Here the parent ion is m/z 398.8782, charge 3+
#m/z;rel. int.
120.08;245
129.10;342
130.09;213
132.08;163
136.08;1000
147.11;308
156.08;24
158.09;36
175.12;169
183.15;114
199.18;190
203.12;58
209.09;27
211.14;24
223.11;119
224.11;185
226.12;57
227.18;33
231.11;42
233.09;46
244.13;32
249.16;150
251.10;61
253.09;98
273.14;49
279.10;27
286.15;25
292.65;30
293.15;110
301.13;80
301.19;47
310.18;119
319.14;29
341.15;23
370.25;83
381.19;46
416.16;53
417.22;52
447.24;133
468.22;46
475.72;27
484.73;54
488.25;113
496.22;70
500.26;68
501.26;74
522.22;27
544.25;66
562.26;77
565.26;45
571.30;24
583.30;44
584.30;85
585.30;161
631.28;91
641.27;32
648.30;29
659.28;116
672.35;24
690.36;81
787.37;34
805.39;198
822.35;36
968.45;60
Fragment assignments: 129.10 -> y1-H2O | 130.09 -> y1-NH3 | 136.08 -> imm. Y | 147.11 -> y1 | 199.18 -> a2 | 227.18 -> b2 | 244.13 -> int DK | 251.10 -> int YD-CO | 253.09 -> int DH | 273.14 -> int HY-CO | 279.10 -> int YD | 293.15 -> y2-NH3 | 301.13 -> int HY | 310.18 -> y2 | 416.16 -> int DHY | 447.24 -> y3 | 475.72 -> y7-H2O++ | 484.73 -> y7++ | 496.22 -> int DKDH | 522.22 -> int YDKD | 544.25 -> y4-H2O | 562.26 -> y4 | 672.35 -> y5-H2O | 690.36 -> y5 | 787.37 -> y6-H2O | 805.39 -> y6 | 968.45 -> y7
Sequence: ILYDKDHYK
ID confidence: 99%
Lower-ranked matches: n/a
Modified residues: none; Calculated monoisotopic mass: 1193.6081 Da; Precursor mass error: +3.9 ppm; Matched intensity: 56%; Observed mass: 1193.613 Da; Peptide ends: one end was not made by the enzyme; Order not fixed by the main ion series: none

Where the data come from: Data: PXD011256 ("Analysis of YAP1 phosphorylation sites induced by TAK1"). In terms of species, the sample is from Homo sapiens. Conditions of this sample: strain: HEK293T; material: cells; genotype: Flag-YAP with HA-TAK1 overexpression; extract: anti-Flag immunoprecipitate (YAP). Proteins were digested with trypsin. The fragmentation method was HCD, and the measurements were made on LTQ Orbitrap Elite.